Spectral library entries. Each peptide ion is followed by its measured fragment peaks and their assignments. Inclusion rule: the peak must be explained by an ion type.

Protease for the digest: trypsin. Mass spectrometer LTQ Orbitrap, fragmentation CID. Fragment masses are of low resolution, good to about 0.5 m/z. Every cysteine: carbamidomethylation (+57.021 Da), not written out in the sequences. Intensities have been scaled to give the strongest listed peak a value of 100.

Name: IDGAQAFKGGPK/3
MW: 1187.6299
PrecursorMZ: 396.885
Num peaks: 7
201.2 4 a2
229.1 9 b2
244.2 13 y2
473.4 5 b10++
481.0 100 y10++
529.5 35 y11-H2O++
538.5 93 y11++
Reliability: very high

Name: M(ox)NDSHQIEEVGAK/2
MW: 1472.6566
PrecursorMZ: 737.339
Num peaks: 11
244.3 11 b2-H2O
275.4 18 y3
373.5 21 y7++
506.0 20 y9++
591.4 100 b10-H2O++
614.6 11 y6-H2O
632.5 22 y6
1097.6 22 y10
1100.4 39 b9
1199.7 19 b10
1200.8 10 b10 M+1
Reliability: very high